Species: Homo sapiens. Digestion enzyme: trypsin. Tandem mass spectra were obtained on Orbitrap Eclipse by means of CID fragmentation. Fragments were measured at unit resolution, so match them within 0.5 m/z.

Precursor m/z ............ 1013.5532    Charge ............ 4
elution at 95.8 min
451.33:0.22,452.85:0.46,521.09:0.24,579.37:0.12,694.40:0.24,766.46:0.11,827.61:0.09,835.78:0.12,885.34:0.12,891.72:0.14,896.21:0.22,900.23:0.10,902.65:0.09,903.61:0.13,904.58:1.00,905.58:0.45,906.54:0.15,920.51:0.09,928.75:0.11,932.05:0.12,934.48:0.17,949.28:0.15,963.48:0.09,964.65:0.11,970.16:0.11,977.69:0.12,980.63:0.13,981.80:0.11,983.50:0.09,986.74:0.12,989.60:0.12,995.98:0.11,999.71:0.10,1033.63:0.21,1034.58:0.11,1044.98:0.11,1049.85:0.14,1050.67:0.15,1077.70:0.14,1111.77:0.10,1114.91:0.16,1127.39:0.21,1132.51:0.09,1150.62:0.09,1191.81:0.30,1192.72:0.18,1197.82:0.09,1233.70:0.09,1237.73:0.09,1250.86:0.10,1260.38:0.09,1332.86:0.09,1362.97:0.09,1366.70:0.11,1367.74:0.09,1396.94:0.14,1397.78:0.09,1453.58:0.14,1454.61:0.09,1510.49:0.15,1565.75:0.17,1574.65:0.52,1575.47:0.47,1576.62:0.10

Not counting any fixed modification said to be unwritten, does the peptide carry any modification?
Yes. Present: a TMTpro tag on K16 and a TMTpro tag on K31.

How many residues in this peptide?
Residue count: 31.

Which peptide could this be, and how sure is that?
YIAIASTTVETTDPEK(+304.21)EVEPALELLEPIDQK(+304.21) - near certain, 99%

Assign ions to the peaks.
y1 = 451.33; y5 2+ = 452.85; y2 = 579.37; y3 = 694.40; y18 3+ = 896.21; y13 2+ = 900.23; y5 = 904.58; y5 isotope = 905.58; b9 = 920.51; y19 3+ = 934.48; y6 = 1033.63; y6 isotope = 1034.58; b17 2+ or y23 3+ = 1077.70; b18 2+ = 1127.39; b11 = 1150.62; b19 2+ = 1191.81; b12-H2O = 1233.70; b13 = 1366.70; b13 isotope = 1367.74; b23 2+ = 1396.94; b24 2+ = 1453.58; b26 2+ = 1574.65

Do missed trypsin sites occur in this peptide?
1 (after K16).